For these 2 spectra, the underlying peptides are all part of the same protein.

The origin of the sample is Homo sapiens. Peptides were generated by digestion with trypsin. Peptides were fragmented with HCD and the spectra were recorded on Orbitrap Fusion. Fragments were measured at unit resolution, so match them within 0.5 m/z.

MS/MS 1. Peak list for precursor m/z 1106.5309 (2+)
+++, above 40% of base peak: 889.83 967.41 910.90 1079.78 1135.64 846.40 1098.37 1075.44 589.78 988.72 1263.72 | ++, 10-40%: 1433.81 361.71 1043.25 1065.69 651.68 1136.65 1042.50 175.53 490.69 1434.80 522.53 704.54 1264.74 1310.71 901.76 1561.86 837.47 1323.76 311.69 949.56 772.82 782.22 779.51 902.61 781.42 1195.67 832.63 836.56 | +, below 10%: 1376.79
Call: KC[Trioxidation]LEEQGLKFVGQDVEGER [very likely]
Peak identities:
y1 175.53
y4 490.69
b4 522.53
y5 589.78
b5 651.68
y6 704.54
y14-H2O 2+ 772.82
b6 779.51
y7 832.63
b7 836.56
y15 2+ 846.40
y8 889.83
y16-H2O 2+ 901.76
y16 2+ 910.90
b8 949.56
y17 2+ 967.41
y9 988.72
y10 1135.64
y10 iso1 1136.65
y11 1263.72
y11 iso1 1264.74
b11 1323.76
y12 1376.79
y13 1433.81
y13 iso1 1434.80
y14 1561.86

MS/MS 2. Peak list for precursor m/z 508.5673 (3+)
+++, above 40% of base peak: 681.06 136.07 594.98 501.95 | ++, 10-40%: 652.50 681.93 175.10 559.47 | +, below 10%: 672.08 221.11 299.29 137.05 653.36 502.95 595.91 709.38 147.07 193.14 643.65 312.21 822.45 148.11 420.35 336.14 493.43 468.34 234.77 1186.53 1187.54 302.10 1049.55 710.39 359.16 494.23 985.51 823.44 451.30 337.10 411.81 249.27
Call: YGDADYLEERHR [near certain]
Peak identities:
Imm-Y 136.07
y1 175.10
a2 193.14
b2 221.11
y3 2+ 234.77
y4 2+ 299.29
y2 312.21
b3 336.14
y6 2+ 420.35
y3 468.34
y7 2+ 501.95
y8 2+ 559.47
y9 2+ 594.98
y10 2+ 652.50
y11-H2O 2+ 672.08
y11 2+ 681.06
y5-NH3 709.38
y5-NH3 iso1 710.39
y6-NH3 822.45
y6-NH3 iso1 823.44

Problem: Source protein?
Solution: CTP synthase 1 (CTPS1, P17812).

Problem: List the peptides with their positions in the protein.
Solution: YGDADYLEERHR (468-479), KCLEEQGLKFVGQDVEGER (490-508).

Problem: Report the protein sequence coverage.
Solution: 31/591 residues (5%).